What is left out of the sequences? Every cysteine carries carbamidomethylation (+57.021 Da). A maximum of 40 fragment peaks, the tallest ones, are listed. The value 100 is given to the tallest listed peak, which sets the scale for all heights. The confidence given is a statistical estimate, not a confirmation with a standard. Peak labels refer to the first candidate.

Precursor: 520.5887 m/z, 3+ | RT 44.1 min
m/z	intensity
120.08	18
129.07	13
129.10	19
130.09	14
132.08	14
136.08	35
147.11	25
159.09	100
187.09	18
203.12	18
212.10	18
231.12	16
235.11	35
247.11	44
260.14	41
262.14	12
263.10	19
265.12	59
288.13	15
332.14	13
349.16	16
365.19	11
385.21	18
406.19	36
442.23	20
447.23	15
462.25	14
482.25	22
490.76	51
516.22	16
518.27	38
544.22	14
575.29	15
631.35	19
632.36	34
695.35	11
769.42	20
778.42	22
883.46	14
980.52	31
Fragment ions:
129.10 y1-H2O
130.09 y1-NH3
136.08 immonium Y
147.11 y1
159.09 immonium W
212.10 int PN
260.14 y5++
262.14 y2
265.12 a2
288.13 int TW
349.16 int PNH
365.19 int NHL
385.21 y7++
406.19 y4
442.23 y8++
462.25 int PNHL
482.25 y9-NH3++
490.76 y9++
575.29 y10-NH3++
632.36 y6
769.42 y7
883.46 y8
980.52 y9
Top candidate: EYTWPNHLLGSDK, probability 99%
Theoretical neutral mass: 1558.7416 Da; Explained intensity: 65%; Measured neutral mass: 1558.744 Da

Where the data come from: The sample was sourced from Homo sapiens. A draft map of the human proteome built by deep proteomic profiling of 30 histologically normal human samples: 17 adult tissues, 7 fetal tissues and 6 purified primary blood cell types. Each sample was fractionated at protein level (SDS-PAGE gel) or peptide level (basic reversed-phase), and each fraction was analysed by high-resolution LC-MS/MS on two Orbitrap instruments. Experimental condition: clinical group: histologically normal; time: adult; material: monocytes; extract: basic reversed-phase peptide fractionation; method: basic reversed-phase fractionation, LTQ Orbitrap Elite; fraction: 27. Which fragmentation method? HCD.